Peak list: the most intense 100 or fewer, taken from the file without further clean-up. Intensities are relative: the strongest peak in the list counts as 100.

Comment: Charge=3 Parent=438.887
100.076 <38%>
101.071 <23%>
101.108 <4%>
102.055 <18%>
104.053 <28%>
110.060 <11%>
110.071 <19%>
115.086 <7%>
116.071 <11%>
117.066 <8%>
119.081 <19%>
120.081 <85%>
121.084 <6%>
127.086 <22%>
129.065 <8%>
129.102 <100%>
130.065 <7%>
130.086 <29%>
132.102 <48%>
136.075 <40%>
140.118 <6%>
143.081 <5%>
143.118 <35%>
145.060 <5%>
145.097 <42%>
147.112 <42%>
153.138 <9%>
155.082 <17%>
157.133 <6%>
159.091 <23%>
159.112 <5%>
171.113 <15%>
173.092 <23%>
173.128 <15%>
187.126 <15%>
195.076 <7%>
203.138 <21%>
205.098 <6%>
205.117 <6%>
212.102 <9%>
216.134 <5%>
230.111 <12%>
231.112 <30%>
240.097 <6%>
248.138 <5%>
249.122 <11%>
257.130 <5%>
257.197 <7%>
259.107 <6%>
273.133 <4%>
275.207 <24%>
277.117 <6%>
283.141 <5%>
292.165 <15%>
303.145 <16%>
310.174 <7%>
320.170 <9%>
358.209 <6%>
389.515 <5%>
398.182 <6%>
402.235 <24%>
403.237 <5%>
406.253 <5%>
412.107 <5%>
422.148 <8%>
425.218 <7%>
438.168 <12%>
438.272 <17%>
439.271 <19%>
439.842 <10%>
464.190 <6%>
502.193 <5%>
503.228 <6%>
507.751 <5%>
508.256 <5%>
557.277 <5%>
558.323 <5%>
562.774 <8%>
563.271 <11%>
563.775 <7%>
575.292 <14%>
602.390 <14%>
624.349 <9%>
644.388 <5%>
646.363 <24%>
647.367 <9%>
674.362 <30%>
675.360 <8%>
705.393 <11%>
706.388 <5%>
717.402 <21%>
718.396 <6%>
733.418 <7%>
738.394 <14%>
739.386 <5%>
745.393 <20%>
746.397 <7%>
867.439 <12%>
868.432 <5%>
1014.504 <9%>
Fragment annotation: y1 = 147.112; y2 = 275.207; y4 = 624.349; y5 = 738.394; y6 = 867.439; y7 = 1014.504; y7++ = 507.751; b2 = 173.092; y1-H2O = 129.102; y1-NH3 = 130.086; y2-H2O = 257.197; y6-H2O++ = 425.218; y8-H2O++ = 562.774; y8-NH3++ = 563.271; b2-H2O = 155.082; b3-H2O = 283.141; a2 = 145.097; int NWY = 464.190; imm. Q = 101.071; imm. K = 101.108; imm. E = 102.055; imm. F = 120.081; imm. Y = 136.075; imm. W = 159.091; imm. F iso1 = 121.084; y7++ iso1 = 508.256; y8-NH3++ iso1 = 563.775
Peptide: ATQFENWYKK
Certainty: high
Mods: none; Theoretical neutral mass: 1313.6404 Da; Share of listed intensity explained: 40%; Backbone bonds with an ion: 7 of 9; Source protein: Beta-glucuronidase (GUSB, P08236); Observed mass: 1313.639 Da; Stretches of unproven order: A1-T2, W7-Y8

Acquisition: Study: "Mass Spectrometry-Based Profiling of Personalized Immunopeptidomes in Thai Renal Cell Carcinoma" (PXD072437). Species sampled: Homo sapiens. Experimental condition: material: kidney tumour tissue; clinical group: renal cell carcinoma; extract: HLA class I immunopeptides (W6/32 immunoprecipitation); fraction: 2. Note that the peptides were measured with no protease digestion. Instrument for these spectra: Q Exactive HF.